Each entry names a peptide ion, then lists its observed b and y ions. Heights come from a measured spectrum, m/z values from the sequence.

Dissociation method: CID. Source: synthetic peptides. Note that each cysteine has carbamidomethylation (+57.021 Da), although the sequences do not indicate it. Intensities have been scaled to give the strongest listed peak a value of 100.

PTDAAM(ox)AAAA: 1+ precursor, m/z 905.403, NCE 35
816.3557  100 (b9),
745.3185  68 (b8),
674.2814  19 (b7),
603.2443  10 (b6),
592.2759  4 (y7),
450.2017  3 (y5),
456.2089  3 (b5),
521.2388  3 (y6),
385.1718  2 (b4),
707.3029  2 (y8)

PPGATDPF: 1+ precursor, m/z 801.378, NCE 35
539.2460  100 (b6),
704.3250  7 (y7),
424.2191  6 (b5),
636.2988  4 (b7),
263.1390  3 (y2),
323.1714  3 (b4),
378.1660  3 (y3)

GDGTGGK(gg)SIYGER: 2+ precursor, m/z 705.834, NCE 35
619.8098  100 (y11++),
524.2463  87 (y4),
724.3624  78 (y6),
687.3057  64 (b7),
361.1830  46 (y3),
1080.5432  31 (y9),
1050.4851  27 (b10),
887.4218  25 (b9),
637.3304  22 (y5),
540.7753  21 (y9++),
1023.5218  21 (y8),
677.3233  18 (y12++),
591.2991  17 (y10++),
966.5003  12 (y7),
1236.5491  9 (b12),
774.3376  7 (b8),
512.2645  6 (y8++),
483.7538  4 (y7++),
304.1616  3 (y2),
331.1248  3 (b4),
554.2569  3 (b11++),
618.7782  3 (b12++),
1107.5065  3 (b11),
344.1565  2 (b7++),
388.1463  2 (b5),
444.2145  2 (b9++),
445.1678  1 (b6),
525.7462  1 (b10++),
1181.5909  1 (y10)

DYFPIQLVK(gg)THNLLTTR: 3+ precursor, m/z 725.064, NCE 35
874.5125  100 (y14++),
948.0467  45 (y15++),
949.5121  18 (b15++),
279.0975  14 (b2),
769.4441  12 (y12++),
426.1660  7 (b3),
599.3386  6 (y9++),
705.4148  6 (y11++),
648.8727  5 (y10++),
825.9861  4 (y13++),
478.2696  2 (y8++),
717.4254  2 (y6),
877.4454  2 (b7),
490.2984  1 (y4),
523.2188  1 (b4),
603.3824  1 (y5),
636.3028  1 (b5)

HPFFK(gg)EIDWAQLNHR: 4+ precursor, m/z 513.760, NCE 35
638.9918  100 (y14+++),
641.3204  96 (y10++),
576.7991  67 (y9++),
462.7436  46 (y7++),
606.6409  36 (y13+++),
235.1190  25 (b2),
505.2456  22 (b11+++),
520.2570  22 (y8++),
386.2005  21 (b5++),
539.3049  21 (y4),
557.6181  21 (y12+++),
426.2208  20 (y3),
667.3634  15 (y5),
529.2558  14 (b4),
450.7218  12 (b6++),
369.7039  11 (y6++),
738.4006  9 (y6),
757.3647  8 (b11++),
762.3893  8 (y11++),
564.7773  7 (b8++),
693.3355  7 (b10++),
312.1779  6 (y2),
376.8539  6 (b8+++),
382.1874  6 (b3),
384.8685  6 (y9+++),
657.8170  5 (b9++),
427.8827  4 (y10+++),
507.2638  4 (b7++),
175.1190  3 (y1),
334.1854  3 (y5++),
438.8804  3 (b9+++),
900.4363  3 (b6),
213.6140  2 (y3++),
270.1561  2 (y4++),
308.8315  2 (y7+++),
347.1738  2 (y8+++),
771.3937  2 (b5),
835.9235  2 (y12++),
257.8027  1 (b5+++),
338.5116  1 (b7+++),
508.5953  1 (y11+++),
542.9403  1 (b12+++),
626.6409  1 (b14+++),
813.9068  1 (b12++),
924.4799  1 (y7)

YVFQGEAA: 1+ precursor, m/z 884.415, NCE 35
795.3672  100 (b7),
724.3301  60 (b6),
622.2831  43 (y6),
475.2147  16 (y5),
538.2660  15 (b4),
595.2875  9 (b5),
410.2074  3 (b3),
263.1390  1 (b2)

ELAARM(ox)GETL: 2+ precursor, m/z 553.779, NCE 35
488.2318  100 (b9++),
233.1496  81 (y2),
864.4244  73 (y8),
432.7158  66 (y8++),
874.4088  63 (b8),
722.3502  61 (y6),
793.3873  52 (y7),
541.3093  30 (b5),
566.2490  18 (y5),
243.1339  16 (b2),
397.1973  16 (y7++),
437.7080  10 (b8++),
688.3447  10 (b6),
314.1711  9 (b3),
419.2137  9 (y4),
489.2579  7 (y9++),
385.2082  6 (b4),
745.3661  6 (b7),
975.4564  6 (b9),
362.1922  4 (y3)

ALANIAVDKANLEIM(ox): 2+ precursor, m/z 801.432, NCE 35
1194.6841  100 (b12),
718.9090  96 (b14++),
1323.7267  88 (b13),
662.3670  83 (b13++),
1119.5714  77 (y10),
949.4659  51 (y8),
1436.8108  43 (b14),
1081.6000  42 (b11),
653.3981  38 (b7),
1048.5343  36 (y9),
967.5571  34 (b10),
483.2926  33 (b5),
279.1373  32 (y2),
521.2640  23 (y4),
616.8314  22 (y11++),
554.3297  17 (b6),
635.3069  17 (y5),
408.1799  16 (y3),
706.3440  15 (y6),
768.4250  14 (b8),
834.4390  14 (y7),
896.5200  14 (b9),
765.9135  12 (y14++),
709.3714  11 (y13++),
484.2822  9 (b10++),
370.2085  8 (b4),
597.8457  8 (b12++),
1232.6555  7 (y11),
541.3036  6 (b11++),
1346.6985  4 (y12),
417.7231  3 (y7++),
524.7708  3 (y9++),
1417.7356  3 (y13),
560.2894  2 (y10++),
673.8528  2 (y12++),
256.1656  1 (b3)

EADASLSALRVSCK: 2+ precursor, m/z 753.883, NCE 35
745.3363  100 (b8),
596.3293  41 (y11++),
920.4982  40 (y8),
833.4662  29 (y7),
653.8428  20 (y12++),
689.3614  19 (y13++),
1033.5823  19 (y9),
649.3450  16 (y5),
1120.6143  13 (y10),
493.2439  11 (y4),
560.8108  9 (y10++),
762.4291  9 (y6),
1200.6219  9 (b12),
1014.5214  8 (b10),
1113.5898  8 (b11),
394.1755  7 (y3),
1360.6526  7 (b13),
587.2672  5 (b6),
680.8299  5 (b13++),
307.1435  4 (y2),
474.1831  4 (b5),
1191.6514  4 (y11),
316.1139  3 (b3),
460.7527  3 (y8++),
517.2948  3 (y9++),
674.2991  3 (b7),
387.1510  1 (b4)

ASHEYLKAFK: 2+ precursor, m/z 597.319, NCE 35
588.2413  100 (b5),
518.2847  38 (y8++),
561.8007  10 (y9++),
898.5033  9 (y7),
524.2665  8 (b9++),
769.4607  8 (y6),
1047.5258  7 (b9),
365.2183  6 (y3),
701.3253  6 (b6),
425.1779  5 (b4),
900.4574  5 (b8),
294.1812  4 (y2),
493.3133  4 (y4),
296.1353  3 (b3),
606.3973  3 (y5),
829.4203  3 (b7),
449.7553  2 (y7++),
450.7323  2 (b8++),
1035.5621  2 (y8)

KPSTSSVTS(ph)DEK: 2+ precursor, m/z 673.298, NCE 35
1120.4406  100 (y10),
226.1550  62 (b2),
276.1554  57 (y2),
600.2450  50 (b11++),
1070.4402  45 (b10),
609.2503  42 (y11++),
659.2284  35 (y5),
1199.4828  33 (b11),
391.1823  28 (y3),
588.2988  28 (b6),
788.4149  28 (b8),
560.7239  27 (y10++),
687.3672  27 (b7),
955.4132  26 (b9),
1033.4086  26 (y9),
501.2667  22 (b5),
845.3288  20 (y7),
558.1807  17 (y4),
1217.4933  16 (y11),
478.2102  14 (b9++),
466.6841  10 (y8++),
932.3608  8 (y8),
394.7111  7 (b8++),
535.7237  7 (b10++),
414.2347  6 (b4),
517.2079  5 (y9++),
313.1870  3 (b3)

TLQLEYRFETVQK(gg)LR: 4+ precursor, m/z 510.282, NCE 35
608.6636  100 (y13+++),
565.9774  28 (y12+++),
658.3995  17 (y4),
215.1390  11 (b2),
485.2685  10 (y10+++),
530.3409  10 (y3),
641.3273  7 (b10++),
791.9205  7 (y11++),
288.2030  5 (y2),
452.7480  5 (b7++),
456.2816  4 (b4),
528.2827  4 (y11+++),
584.3090  4 (b13+++),
329.7034  3 (y4++),
585.3243  3 (b5),
343.1976  2 (b3),
379.2376  2 (y5++),
429.7614  2 (y6++),
494.2827  2 (y7++),
567.8170  2 (y8++),
590.8035  2 (b9++),
645.8675  2 (y9++),
690.8615  2 (b11++),
727.3992  2 (y10++),
848.4625  2 (y12++),
175.1190  1 (y1),
430.9141  1 (y9+++),
526.2822  1 (b8++),
622.0036  1 (b14+++)

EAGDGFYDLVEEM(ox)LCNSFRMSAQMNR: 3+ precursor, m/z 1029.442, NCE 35
1010.4288  100 (y16++),
1255.5502  73 (y20++),
1059.9630  54 (y17++),
1174.0186  45 (y19++),
1116.5050  27 (y18++),
945.9075  24 (y15++),
837.3705  20 (y7),
993.4717  16 (y8),
881.3862  13 (y14++),
751.3265  12 (y12++),
1329.0844  10 (y21++),
1443.6194  10 (y24++),
968.3996  9 (b9),
1357.5951  9 (y22++),
671.3112  8 (y11++),
807.8685  8 (y13++),
1415.1086  8 (y23++),
1399.5819  7 (b24++),
1456.6034  6 (b25++),
570.7737  5 (y9++),
614.2897  5 (y10++),
619.2980  5 (y5),
706.3301  5 (y6),
740.2886  5 (b7),
577.2253  4 (b6),
1125.4775  4 (b19++),
1227.5721  4 (y10),
1234.5138  4 (b21++),
1270.0323  4 (b22++),
497.2395  3 (y8++),
855.3156  3 (b8),
1067.4680  3 (b10),
1190.9978  3 (b20++),
1196.5106  3 (b11),
1325.5532  3 (b12),
373.1354  2 (b4),
420.2024  2 (y3),
548.2609  2 (y4),
1140.5400  2 (y9),
430.1569  1 (b5),
1334.0616  1 (b23++)